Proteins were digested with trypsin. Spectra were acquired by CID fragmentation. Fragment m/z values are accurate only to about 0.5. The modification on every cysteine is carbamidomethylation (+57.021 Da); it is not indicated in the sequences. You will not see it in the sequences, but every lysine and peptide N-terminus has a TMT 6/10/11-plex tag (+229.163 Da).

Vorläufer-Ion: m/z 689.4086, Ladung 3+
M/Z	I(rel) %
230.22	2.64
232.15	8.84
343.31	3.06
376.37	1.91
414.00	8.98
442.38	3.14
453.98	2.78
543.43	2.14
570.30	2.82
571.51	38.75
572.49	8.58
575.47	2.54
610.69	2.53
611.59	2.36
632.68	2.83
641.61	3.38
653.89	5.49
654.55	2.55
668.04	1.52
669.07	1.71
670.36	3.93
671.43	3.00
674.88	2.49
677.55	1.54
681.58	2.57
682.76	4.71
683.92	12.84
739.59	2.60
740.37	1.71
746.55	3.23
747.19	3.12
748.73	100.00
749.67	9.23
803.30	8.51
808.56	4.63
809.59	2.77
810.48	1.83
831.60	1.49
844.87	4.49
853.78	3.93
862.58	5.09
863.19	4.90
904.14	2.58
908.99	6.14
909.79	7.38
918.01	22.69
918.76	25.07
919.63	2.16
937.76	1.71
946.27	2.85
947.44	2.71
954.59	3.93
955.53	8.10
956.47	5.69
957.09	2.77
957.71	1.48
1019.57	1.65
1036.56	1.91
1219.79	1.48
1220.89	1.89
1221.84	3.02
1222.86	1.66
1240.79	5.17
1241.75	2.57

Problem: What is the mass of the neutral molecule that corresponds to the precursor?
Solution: 2065.204 Da, which is the difference m/z − 1.00728 multiplied by 3.

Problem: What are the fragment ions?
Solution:
232.15 y2+ +GR
1240.79 y11+
748.73 y13++ +VR
862.58 y15++ +VE
343.31 b1+ +L
442.38 b2+ +V
571.51 b3+ +E
414.00 b5++ +VR
632.68 b9++
746.55 b11++ +DL
918.01 b14++ +LTE
808.56 b5-H2O+
543.43 a3+
803.30 y7+ or b12++
1241.75 y11+ iso1

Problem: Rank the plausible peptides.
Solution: LVEVRPLINDLLTEGR [high]

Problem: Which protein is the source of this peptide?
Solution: Karyopherin (importin) beta 1 (KPNB1, A0A671W630), residues 850 to 865.

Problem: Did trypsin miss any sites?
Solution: The peptide contains none.

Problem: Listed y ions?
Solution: y2, y11, y13 and y15.